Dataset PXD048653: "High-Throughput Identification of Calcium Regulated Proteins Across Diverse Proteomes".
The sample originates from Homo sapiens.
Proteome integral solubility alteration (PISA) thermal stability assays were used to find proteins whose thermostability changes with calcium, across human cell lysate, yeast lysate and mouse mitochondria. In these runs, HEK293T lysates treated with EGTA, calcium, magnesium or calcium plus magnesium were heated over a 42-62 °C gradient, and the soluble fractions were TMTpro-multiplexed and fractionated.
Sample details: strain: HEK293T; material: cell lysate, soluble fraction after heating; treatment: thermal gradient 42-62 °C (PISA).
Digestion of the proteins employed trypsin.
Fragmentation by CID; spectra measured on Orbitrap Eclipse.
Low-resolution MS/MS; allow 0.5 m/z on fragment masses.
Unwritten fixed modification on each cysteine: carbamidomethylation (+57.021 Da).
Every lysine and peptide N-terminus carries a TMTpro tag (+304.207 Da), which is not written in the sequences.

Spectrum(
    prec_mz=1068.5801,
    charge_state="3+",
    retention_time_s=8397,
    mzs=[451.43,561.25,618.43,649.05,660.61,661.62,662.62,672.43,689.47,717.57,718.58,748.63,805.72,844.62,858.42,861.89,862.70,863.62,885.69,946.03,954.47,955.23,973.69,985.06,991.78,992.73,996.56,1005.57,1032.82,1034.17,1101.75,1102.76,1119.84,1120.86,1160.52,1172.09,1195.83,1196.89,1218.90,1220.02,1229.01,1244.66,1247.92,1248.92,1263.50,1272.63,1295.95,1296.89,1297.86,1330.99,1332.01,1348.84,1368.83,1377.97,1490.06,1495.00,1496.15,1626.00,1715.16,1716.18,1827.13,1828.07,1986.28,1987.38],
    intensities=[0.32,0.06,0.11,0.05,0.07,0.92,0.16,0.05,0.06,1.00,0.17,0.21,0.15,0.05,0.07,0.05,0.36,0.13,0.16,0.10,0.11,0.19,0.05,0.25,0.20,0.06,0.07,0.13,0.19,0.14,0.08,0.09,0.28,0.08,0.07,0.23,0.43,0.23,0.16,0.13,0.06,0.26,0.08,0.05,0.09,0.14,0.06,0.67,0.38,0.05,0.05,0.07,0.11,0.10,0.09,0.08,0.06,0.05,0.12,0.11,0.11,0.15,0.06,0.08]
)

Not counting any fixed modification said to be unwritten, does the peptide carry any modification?
None to report.

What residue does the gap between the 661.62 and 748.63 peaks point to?
The gap comes to 87.01. The residue that fits is serine (S), residue mass 87.03.

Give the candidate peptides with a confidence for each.
1. AGGAGVPAFYTPTGYGTLVQEGGSPIK (prob. 0.99)

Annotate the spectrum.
{"y(1)": 451.43, "b(5)": 618.43, "b(11)++": 649.05, "y(3)": 661.62, "y(3) M+1": 662.62, "b(6)": 717.57, "b(6) M+1": 718.58, "y(4)": 748.63, "y(5)": 805.72, "y(6)-H2O": 844.62, "b(15)++": 858.42, "y(6)": 862.70, "y(6) M+1": 863.62, "b(8)": 885.69, "y(16)++": 954.47, "y(7)-H2O": 973.69, "y(7)": 991.78, "y(7) M+1": 992.73, "b(9)": 1032.82, "b(19)-H2O++": 1034.17, "y(8)-H2O": 1101.75, "y(8)-NH3": 1102.76, "y(8)": 1119.84, "y(8) M+1": 1120.86, "y(19)++": 1160.52, "b(21)++": 1172.09, "b(10) or y(20)++": 1195.83, "y(9)": 1218.90, "y(9) M+1": 1220.02, "b(23)++": 1229.01, "y(21)++": 1244.66, "b(24)-H2O++": 1263.50, "b(24)++": 1272.63, "b(11)": 1296.89, "b(11) M+1": 1297.86, "y(10)": 1332.01, "y(24)-H2O++": 1348.84, "y(12)": 1490.06, "b(13)": 1495.00, "b(13) M+1": 1496.15, "b(15)": 1715.16, "b(15) M+1": 1716.18, "b(18)": 1986.28, "b(18) M+1": 1987.38}

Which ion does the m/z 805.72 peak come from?
m/z 805.72 corresponds to y(5), i.e. the last 5 residues (GSPIK), charge 1+.

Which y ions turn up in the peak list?
y1, y3, y4, y5, y6, y7, y8, y9, y10, y12, y16, y19 and y21.